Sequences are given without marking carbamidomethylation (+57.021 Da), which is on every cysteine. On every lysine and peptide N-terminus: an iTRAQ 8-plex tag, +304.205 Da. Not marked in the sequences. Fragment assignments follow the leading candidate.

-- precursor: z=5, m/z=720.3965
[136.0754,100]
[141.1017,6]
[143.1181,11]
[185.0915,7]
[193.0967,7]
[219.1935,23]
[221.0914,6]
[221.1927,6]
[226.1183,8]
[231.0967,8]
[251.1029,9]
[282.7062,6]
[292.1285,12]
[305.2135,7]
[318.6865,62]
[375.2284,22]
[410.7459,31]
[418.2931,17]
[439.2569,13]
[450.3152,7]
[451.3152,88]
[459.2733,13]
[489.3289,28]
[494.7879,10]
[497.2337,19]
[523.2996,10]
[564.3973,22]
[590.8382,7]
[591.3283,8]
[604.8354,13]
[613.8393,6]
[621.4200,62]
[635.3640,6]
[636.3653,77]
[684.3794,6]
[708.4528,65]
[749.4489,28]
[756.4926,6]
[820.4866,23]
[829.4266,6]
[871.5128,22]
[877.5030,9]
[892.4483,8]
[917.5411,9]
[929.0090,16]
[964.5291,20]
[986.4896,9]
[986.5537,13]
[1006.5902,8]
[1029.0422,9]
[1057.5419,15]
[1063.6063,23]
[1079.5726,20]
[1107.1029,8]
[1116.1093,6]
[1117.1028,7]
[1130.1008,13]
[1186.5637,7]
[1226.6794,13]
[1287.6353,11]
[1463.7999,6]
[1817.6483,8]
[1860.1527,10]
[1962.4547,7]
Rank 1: unknown
Measured neutral mass: 3596.946 Da

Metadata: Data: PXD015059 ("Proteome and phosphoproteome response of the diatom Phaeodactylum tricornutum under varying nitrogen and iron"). In terms of species, the sample is from Phaeodactylum tricornutum. Sample details: material: cells; fraction: fraction 4. Which instrument? LTQ Orbitrap Velos.